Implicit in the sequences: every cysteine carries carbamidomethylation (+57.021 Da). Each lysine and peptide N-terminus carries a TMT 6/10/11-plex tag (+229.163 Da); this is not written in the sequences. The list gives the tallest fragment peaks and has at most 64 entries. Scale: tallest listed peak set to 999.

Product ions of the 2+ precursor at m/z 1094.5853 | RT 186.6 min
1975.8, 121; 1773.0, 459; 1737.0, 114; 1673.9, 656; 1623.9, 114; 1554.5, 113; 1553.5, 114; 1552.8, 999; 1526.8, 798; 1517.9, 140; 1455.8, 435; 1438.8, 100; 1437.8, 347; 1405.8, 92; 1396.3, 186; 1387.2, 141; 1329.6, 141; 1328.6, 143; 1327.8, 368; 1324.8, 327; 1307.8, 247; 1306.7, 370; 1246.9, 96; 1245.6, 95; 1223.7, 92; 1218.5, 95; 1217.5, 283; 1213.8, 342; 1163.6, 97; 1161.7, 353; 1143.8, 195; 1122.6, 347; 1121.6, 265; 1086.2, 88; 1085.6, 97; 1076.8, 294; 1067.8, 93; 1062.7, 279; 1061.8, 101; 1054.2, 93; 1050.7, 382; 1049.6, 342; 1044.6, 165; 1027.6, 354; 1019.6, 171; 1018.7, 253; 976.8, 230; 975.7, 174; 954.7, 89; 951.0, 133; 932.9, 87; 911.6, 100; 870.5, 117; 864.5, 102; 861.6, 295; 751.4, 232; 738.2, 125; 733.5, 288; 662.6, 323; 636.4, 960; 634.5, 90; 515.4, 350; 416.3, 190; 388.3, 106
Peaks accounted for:
ion	m/z
a2	388.3
b2	416.3
b3	515.4
a4	634.5
y5	636.4
b4	662.6
b5	733.5
y6	751.4
b6	861.6
y7	864.5
b7	975.7
y8	1027.6
b8-H2O	1044.6
b8	1062.7
parent-H2O^2+	1085.6
b9-H2O	1143.8
b9	1161.7
y10	1213.8
b10	1324.8
y11	1327.8
y11 iso1	1328.6
y12	1455.8
y13	1526.8
b12	1552.8
b13	1623.9
y14	1673.9
b14	1737.0
y15	1773.0
Match: SVVFAQNSVYLDALNYR
Posterior probability: 0.99
Close rivals: -
Modified residues: only the fixed ones
Formula: C97[13C]4H155N24[15N]O29
Monoisotopic mass: 2187.1527 Da
Precursor mass error: +1.5 ppm
Share of listed intensity explained: 60%
Cleavages seen: 13 of 16
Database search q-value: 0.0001
Protein: Probable ATP-dependent RNA helicase DDX60 (DDX60, Q8IY21)
Residues whose order the peaks leave open: S1-V2, N15-R17

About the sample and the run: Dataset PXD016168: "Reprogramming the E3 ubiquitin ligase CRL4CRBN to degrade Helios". Biological source: Homo sapiens. Sample conditions: run type: fraction series; strain: Jurkat; material: cells; health: T-cell acute lymphoblastic leukemia cell line; time: 4 hours; tmt channels: vehicle (DMSO) x3, ALV1 1 µM, ALV2 1 µM; fraction: 12. Enzyme used for proteolysis: trypsin. Instrument: Orbitrap Fusion Lumos (fragmentation by CID). Expect fragment mass errors of up to 0.5 m/z.